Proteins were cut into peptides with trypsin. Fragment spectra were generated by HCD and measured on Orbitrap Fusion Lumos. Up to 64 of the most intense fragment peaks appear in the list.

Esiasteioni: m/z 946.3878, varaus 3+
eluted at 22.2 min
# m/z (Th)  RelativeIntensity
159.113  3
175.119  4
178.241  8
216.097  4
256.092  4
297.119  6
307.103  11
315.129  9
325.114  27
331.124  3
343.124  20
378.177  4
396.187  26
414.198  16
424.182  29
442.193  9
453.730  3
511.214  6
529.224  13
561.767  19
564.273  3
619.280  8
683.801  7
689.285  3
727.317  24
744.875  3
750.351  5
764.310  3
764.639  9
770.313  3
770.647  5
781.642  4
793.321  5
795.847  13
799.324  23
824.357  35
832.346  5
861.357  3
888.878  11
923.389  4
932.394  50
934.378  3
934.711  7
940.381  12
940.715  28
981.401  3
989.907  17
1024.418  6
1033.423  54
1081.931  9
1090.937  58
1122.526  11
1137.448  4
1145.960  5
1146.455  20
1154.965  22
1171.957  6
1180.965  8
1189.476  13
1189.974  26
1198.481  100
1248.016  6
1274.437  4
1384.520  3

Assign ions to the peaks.
175.119 -> y1 +R; 564.273 -> y6; 750.351 -> y7 +W; 453.730 -> y8^2+ +R; 1122.526 -> y10 +SE; 561.767 -> y10^2+; 619.280 -> y11^2+ +D; 683.801 -> y12^2+ +E; 727.317 -> y13^2+ +S; 795.847 -> y14^2+ +H; 824.357 -> y15^2+ +G; 888.878 -> y16^2+ +E; 932.394 -> y17^2+ +S; 989.907 -> y18^2+ +D; 1033.423 -> y19^2+ +S; 1090.937 -> y20^2+ +D; 1154.965 -> y21^2+ +Q; 1198.481 -> y22^2+ +S; 1248.016 -> y23^2+ +V; 861.357 -> y24^3+ +S; 256.092 -> b3 +(pyro)-QGS; 343.124 -> b4 +S; 442.193 -> b5 +V; 529.224 -> b6 +S; 1384.520 -> b14; 1137.448 -> b21^2+; 1180.965 -> b22^2+ +S; 923.389 -> y17-18^2+; 981.401 -> y18-17^2+; 1024.418 -> y19-18^2+; 1081.931 -> y20-18^2+; 1145.960 -> y21-18^2+; 1146.455 -> y21-17^2+; 1189.476 -> y22-18^2+; 1189.974 -> y22-17^2+; 325.114 -> b4-18; 424.182 -> b5-18; 511.214 -> b6-18; 1171.957 -> b22-18^2+; 315.129 -> a4; 414.198 -> a5; 940.381 -> parent-18^3+; 940.715 -> parent-17^3+; 216.097 -> internal SQ; 331.124 -> internal SQD

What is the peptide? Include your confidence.
(pyro)-QGSSVSQDSDSEGHSEDSERWSGSASR (prob. 99%)